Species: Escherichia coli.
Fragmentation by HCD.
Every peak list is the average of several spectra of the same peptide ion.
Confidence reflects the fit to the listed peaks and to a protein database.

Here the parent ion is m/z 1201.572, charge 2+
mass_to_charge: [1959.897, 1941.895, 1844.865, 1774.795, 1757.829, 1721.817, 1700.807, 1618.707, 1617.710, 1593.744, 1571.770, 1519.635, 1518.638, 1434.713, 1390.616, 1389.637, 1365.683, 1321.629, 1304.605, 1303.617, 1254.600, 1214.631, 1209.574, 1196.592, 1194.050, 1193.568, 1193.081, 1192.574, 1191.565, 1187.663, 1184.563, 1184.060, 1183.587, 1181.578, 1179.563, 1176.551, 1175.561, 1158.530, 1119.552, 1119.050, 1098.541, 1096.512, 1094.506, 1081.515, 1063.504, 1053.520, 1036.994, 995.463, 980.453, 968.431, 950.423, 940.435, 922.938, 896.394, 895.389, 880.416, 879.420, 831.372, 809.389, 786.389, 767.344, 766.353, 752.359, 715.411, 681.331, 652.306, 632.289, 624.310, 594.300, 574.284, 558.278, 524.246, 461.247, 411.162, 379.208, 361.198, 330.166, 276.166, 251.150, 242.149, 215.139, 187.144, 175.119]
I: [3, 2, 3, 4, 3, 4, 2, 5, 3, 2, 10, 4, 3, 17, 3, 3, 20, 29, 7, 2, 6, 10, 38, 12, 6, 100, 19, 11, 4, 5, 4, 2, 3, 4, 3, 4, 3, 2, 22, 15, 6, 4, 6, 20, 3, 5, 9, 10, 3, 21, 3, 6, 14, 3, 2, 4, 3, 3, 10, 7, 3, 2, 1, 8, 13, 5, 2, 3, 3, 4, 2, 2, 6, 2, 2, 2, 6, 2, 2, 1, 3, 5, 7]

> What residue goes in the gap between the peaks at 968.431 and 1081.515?
A residue mass of 113.084, that of leucine or isoleucine (L/I), matches the observed gap of 113.084.

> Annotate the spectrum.
175.119,y1 +R
276.166,y2 +T
461.247,y4 +GQ
624.310,y5 +Y
681.331,y6 +G
809.389,y7 +Q
995.463,y8 +W
1096.512,y9 +T
1193.568,y10 +P
1321.629,y11 +Q
1434.713,y12 +L
1571.770,y13 +H
786.389,y13^2+
1700.807,y14 +E
1757.829,y15 +G
879.420,y15^2+
1844.865,y16 +S
922.938,y16^2+
1959.897,y17 +D
980.453,y17^2+
1036.994,y18^2+ +L
1094.506,y19^2+ +D
215.139,b2 +TI
330.166,b3 +D
558.278,b5 +LD
831.372,b8 +SGE
968.431,b9 +H
1081.515,b10 +L
1209.574,b11 +Q
1593.744,b14 +PTW
1721.817,b15 +Q
1941.895,b17 +GY
1175.561,y10-H2O
1176.551,y10-NH3
1303.617,y11-H2O
1304.605,y11-NH3
652.306,y11-H2O^2+
950.423,b9-H2O
1063.504,b10-H2O
1191.565,b11-H2O
187.144,a2
940.435,a9
1053.520,a10
1181.578,a11
1192.574,parent-H2O^2+
242.149,int LQ
251.150,int HL
379.208,int HLQ
411.162,int SGEH
1193.081,parent-H2O^2+ isotope

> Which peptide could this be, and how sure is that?
TIDLDSGEHLQPTWQGYGQTR [very strong, 99%]